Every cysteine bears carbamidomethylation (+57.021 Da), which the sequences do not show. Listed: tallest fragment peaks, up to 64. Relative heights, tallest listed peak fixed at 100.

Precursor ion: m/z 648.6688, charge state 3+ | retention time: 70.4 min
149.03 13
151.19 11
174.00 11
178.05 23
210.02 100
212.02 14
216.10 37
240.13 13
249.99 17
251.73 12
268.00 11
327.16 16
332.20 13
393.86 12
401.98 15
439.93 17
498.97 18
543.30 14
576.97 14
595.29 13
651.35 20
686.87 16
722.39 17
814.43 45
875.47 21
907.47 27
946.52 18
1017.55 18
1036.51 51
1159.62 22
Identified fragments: 875.47 [y10]; 946.52 [y11]; 1017.55 [y12]; 1159.62 [y14]; 651.35 [y16^2]; 686.87 [y17^2]; 722.39 [y18^2]; 814.43 [y20^2]; 576.97 [y21^3]; 216.10 [b2]
Peptide call: NTTPSAAAAAAAAGTAKAGAGSR
Match confidence: 90%
Next best: none found
Formula: C78H134N28O30; Theoretical neutral mass: 1942.9821 Da; Mass error: +1.3 ppm; Matched intensity: 35%; Bonds covered: 9 of 22; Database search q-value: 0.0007; Observed mass: 1942.985 Da; Termini: one end was not made by the enzyme; Order not shown by the fragments: N1-T2, P4-S5, G14-R23

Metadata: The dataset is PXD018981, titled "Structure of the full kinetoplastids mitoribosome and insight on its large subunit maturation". Organisms in this study: Leishmania tarentolae and Trypanosoma cruzi cruzi. Proteins were proteolysed with trypsin. MS instrument: Q Exactive.